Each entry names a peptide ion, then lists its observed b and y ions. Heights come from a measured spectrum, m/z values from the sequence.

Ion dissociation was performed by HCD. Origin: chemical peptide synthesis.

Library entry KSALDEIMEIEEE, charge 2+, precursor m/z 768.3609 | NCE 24
148.0604 51 y1
277.1030 67 y2
287.1714 3 b3
400.2554 9 b4
406.1456 45 y3
444.7284 1 b8^2+
509.2497 32 b9^2+
515.2824 10 b5
519.2297 23 y4
565.7917 33 b10^2+
630.3130 48 b11^2+
644.3250 14 b6
648.2723 13 y5
694.8344 30 b12^2+
757.4091 45 b7
779.3127 16 y6
888.4495 38 b8
892.3969 4 y7
1017.4921 91 b9
1130.5762 100 b10
1259.6188 71 b11
1388.6614 7 b12

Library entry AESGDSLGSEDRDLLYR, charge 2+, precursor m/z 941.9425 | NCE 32
175.1190 42 y1
201.0870 12 b2
288.1190 3 b3
338.1823 9 y2
451.2664 5 y3
540.2776 1 y8^2+
547.1995 4 b6
564.3504 45 y4
583.7936 2 y9^2+
612.3044 5 y10^2+
660.2709 4 b13^2+
668.8464 5 y11^2+
679.3774 7 y5
712.3624 100 y12^2+
769.8759 2 y13^2+
773.3550 1 b15^2+
798.3867 2 y14^2+
835.4785 11 y6
841.9026 29 y15^2+
906.4240 1 y16^2+
950.5054 3 y7
1048.4065 3 b11
1204.5077 2 b12
1319.5345 13 b13
1432.6187 2 b14
1545.7028 3 b15
1708.7660 4 b16

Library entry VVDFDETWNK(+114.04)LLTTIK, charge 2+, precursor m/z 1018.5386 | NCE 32
147.1128 23 y1
199.1441 60 b2
260.1969 30 y2
314.1711 100 b3
361.2445 47 y3
462.2922 88 y4
575.3763 66 y5
576.2664 12 b5
688.4603 58 y6
705.3090 23 b6
806.3567 18 b7
919.4702 22 y14^2+
930.5983 33 y7
1044.6411 81 y8
1230.7205 85 y9
1331.7682 69 y10
1460.8108 31 y11
1575.8376 32 y12
1722.9061 19 y13

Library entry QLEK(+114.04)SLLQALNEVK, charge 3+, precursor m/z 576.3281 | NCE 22
147.1128 9 y1
242.1499 15 b2
246.1812 12 y2
337.1976 3 y6^2+
371.1925 4 b3
375.2238 4 y3
401.2269 27 y7^2+
407.2269 5 b6^2+
457.7689 27 y8^2+
463.7689 25 b7^2+
489.2667 21 y4
514.3110 3 y9^2+
527.7982 15 b8^2+
557.8270 2 y10^2+
563.3168 10 b9^2+
602.3508 46 y5
619.8588 3 b10^2+
673.3879 98 y6
678.8959 11 y11^2+
741.4016 7 b12^2+
743.4172 31 y12^2+
790.9358 2 b13^2+
799.9592 7 y13^2+
801.4465 100 y7
813.4465 9 b6
914.5306 25 y8
926.5306 9 b7

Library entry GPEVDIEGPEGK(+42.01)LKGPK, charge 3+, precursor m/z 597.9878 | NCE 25
147.1128 2 y1
155.0815 19 b2
284.1241 27 b3
301.1870 4 y3
383.1925 9 b4
385.2502 1 y7^2+
498.2195 5 b5
498.2979 4 y9^2+
526.8086 22 y10^2+
591.3299 25 y11^2+
611.3035 3 b6
647.8719 26 y12^2+
705.3854 100 y13^2+
740.3461 3 b7
754.9196 83 y14^2+
769.4930 3 y7
819.4409 72 y15^2+
995.5884 1 y9
1052.6099 5 y10

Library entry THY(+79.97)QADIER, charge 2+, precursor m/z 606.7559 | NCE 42
175.1190 87 y1
239.1139 100 b2
304.1616 13 y2
417.2456 68 y3
482.1435 18 b3
532.2725 13 y4
556.2321 11 y8^2+
603.3097 19 y5
610.2021 4 b4
731.3682 23 y6
796.2662 6 b6
974.3979 42 y7

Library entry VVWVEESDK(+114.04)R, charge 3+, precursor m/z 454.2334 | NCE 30
175.1190 9 y1
199.1441 36 b2
209.1321 2 y2^2+
310.1616 3 y4^2+
385.2234 13 b3
417.2568 52 y2
439.2041 2 y6^2+
484.2918 3 b4
488.7383 7 y7^2+
532.2838 12 y3
581.7780 8 y8^2+
613.3344 1 b5
619.3158 34 y4
631.3122 2 y9^2+
748.3584 39 y5
877.4010 100 y6
976.4694 34 y7

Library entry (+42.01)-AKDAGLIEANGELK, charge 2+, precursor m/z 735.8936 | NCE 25
147.1128 23 y1
242.1499 24 b2
260.1969 50 y2
357.1768 100 b3
389.2395 8 y3
428.2140 69 b4
446.2609 47 y4
560.3038 18 y5
598.3195 53 b6
631.3409 36 y6
679.3698 74 y13^2+
711.4036 33 b7
760.3835 60 y7
840.4462 19 b8
873.4677 66 y8
911.4833 15 b9
986.5517 22 y9
1043.5731 77 y10
1114.6102 63 y11
1211.5902 17 b12
1229.6372 54 y12
1324.6743 7 b13

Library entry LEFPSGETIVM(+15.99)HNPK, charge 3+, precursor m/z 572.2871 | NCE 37
147.1128 13 y1
243.1339 100 b2
244.1656 41 y2
358.2085 19 y3
390.2024 2 b3
427.7313 3 y7^2+
478.2551 10 y8^2+
495.2674 22 y4
542.7764 2 y9^2+
571.2872 9 y10^2+
614.8032 21 y11^2+
642.3028 22 y5
663.3295 31 y12^2+
736.8638 5 y13^2+
741.3712 26 y6
854.4553 12 y7
955.5030 13 y8
1084.5455 2 y9
1141.5670 9 y10
1228.5990 14 y11
1325.6519 2 y12